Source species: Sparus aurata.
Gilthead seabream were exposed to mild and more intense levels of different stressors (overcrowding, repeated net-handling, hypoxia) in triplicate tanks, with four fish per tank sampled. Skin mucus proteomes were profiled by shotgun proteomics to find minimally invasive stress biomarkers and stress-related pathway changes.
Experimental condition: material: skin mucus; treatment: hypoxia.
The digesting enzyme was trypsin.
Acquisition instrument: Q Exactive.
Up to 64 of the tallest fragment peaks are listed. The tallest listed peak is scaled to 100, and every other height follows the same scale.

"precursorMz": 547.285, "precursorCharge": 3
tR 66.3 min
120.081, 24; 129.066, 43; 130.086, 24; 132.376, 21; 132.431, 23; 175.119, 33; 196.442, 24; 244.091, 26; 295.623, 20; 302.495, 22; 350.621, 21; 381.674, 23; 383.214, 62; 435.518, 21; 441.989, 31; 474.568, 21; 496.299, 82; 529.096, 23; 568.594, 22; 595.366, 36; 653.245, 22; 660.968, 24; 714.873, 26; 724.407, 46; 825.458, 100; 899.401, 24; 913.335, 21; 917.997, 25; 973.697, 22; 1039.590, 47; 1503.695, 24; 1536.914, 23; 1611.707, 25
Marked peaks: 175.119 [y1 +R]; 383.214 [y3 +AH]; 496.299 [y4 +L]; 595.366 [y5 +V]; 724.407 [y6 +E]; 825.458 [y7 +T]; 1039.590 [y9 +TI]; 129.066 [b2 +GA]; 899.401 [b10-NH3]; 244.091 [NE internal]
Assignment: GAGTNEATITEVLAHR
Confidence in the match: 99%
PTMs: none
Protein's organism: Sparus aurata
Measured neutral mass: 1638.833 Da
Order not shown by the fragments: G1-A2, G3-A7, T8-I9, A14-H15